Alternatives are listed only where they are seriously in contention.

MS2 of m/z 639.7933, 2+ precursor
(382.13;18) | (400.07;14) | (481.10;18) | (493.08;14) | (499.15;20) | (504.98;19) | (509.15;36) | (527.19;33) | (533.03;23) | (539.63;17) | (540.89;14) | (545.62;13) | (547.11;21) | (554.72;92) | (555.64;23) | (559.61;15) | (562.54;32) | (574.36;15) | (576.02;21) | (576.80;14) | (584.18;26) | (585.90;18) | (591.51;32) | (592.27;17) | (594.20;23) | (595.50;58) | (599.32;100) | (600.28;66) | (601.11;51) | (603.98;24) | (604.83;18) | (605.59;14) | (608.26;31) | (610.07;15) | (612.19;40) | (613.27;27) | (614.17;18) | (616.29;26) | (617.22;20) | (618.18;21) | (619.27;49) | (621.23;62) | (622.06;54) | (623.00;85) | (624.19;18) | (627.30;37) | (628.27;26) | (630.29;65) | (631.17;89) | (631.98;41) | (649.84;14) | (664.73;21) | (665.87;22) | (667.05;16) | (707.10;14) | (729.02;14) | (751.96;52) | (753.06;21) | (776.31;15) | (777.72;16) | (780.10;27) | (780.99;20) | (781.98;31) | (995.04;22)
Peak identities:
554.72: y(10)^2
527.19: b(6)
631.17: precursor-H2O^2
Plausible peptides:
1) AVLGSVSDYC(+57.02)AH (0.98)
Modifications: carbamidomethylation on C10
Monoisotopic mass: 1277.5710 Da
Matched intensity: 11%
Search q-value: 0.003
Neutral mass: 1277.572 Da
Cleavage: one end was not made by the enzyme
Residues whose order the peaks leave open: A1-V2, L3-V6, S7-H12

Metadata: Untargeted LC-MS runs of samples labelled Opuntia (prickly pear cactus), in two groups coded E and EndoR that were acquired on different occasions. The proteins had been digested by trypsin. Fragmentation type: CID. MS2 resolution: low (0.5 m/z tolerance).